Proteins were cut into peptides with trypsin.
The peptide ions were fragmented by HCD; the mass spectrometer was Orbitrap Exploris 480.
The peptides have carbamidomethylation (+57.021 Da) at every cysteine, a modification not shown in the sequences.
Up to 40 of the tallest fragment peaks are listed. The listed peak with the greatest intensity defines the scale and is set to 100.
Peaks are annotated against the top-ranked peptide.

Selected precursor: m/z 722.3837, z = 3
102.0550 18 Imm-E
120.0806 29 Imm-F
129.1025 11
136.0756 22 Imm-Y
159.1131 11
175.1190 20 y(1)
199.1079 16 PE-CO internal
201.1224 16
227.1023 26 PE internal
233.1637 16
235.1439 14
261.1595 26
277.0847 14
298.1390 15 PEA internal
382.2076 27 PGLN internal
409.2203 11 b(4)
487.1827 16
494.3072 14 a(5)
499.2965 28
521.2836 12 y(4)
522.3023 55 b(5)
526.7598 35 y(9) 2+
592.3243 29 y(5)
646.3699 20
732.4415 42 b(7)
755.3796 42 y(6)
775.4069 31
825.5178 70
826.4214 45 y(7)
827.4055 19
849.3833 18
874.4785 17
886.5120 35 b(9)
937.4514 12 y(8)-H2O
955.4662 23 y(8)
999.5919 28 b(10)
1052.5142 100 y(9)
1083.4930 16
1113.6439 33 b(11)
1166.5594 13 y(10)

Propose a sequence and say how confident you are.
LGTHIPLPGLNPEAYAQAFR 0.90
Probable second peptide in the scan: VYGLDNVQAGEM[+15.9949]VEFPGGIR [z=3] - 499.2965 is y(5); 646.3699 is y(6); 775.4069 is y(7); 874.4785 is y(8)